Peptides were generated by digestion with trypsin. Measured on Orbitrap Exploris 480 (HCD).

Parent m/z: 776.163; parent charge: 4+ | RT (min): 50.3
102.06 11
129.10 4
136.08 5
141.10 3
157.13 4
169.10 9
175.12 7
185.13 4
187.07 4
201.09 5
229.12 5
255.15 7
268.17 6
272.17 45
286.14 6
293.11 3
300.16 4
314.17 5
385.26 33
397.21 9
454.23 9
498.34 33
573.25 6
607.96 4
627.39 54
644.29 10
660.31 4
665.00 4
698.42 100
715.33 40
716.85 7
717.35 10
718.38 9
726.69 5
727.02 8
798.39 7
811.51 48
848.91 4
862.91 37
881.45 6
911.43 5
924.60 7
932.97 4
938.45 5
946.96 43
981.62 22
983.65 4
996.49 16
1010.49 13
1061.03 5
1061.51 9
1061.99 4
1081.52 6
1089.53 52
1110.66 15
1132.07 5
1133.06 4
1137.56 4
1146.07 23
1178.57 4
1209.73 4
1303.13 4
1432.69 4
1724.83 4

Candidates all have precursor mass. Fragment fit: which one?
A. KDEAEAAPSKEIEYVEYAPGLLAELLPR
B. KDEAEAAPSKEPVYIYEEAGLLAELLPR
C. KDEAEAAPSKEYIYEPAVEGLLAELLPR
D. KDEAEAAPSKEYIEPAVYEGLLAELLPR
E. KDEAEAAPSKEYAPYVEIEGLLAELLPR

C = KDEAEAAPSKEYIYEPAVEGLLAELLPR. b and y ion matches: 15 for A, 15 for B, 26 for C, 20 for D and 18 for E.

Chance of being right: 0.99
What each peak is: [(102.06, "imm(E)"), (136.08, "imm(Y)"), (141.10, "AP-CO internal"), (157.13, "LA-CO internal"), (169.10, "AP internal"), (175.12, "y1"), (185.13, "LA internal"), (187.07, "EG internal"), (201.09, "EA internal"), (229.12, "VE internal"), (255.15, "y2-NH3"), (268.17, "PAV internal"), (272.17, "y2"), (286.14, "VEG internal"), (293.11, "EY internal"), (300.16, "AVE internal"), (314.17, "LAE internal"), (385.26, "y3"), (397.21, "EPAV internal"), (454.23, "PAVEG internal"), (498.34, "y4"), (573.25, "b5"), (607.96, "b16+++"), (627.39, "y5"), (644.29, "b6"), (660.31, "b12++"), (698.42, "y6"), (715.33, "b7"), (716.85, "b13++"), (717.35, "b13++ isotope"), (718.38, "PSKEYI internal"), (726.69, "b20+++"), (727.02, "b20+++ isotope"), (798.39, "b14++"), (811.51, "y7"), (862.91, "b15++"), (911.43, "b16++"), (924.60, "y8"), (946.96, "b17++"), (981.62, "y9"), (996.49, "b18++"), (1010.49, "b10-NH3"), (1089.53, "b20++"), (1110.66, "y10"), (1146.07, "b21++"), (1209.73, "y11"), (1432.69, "b13")]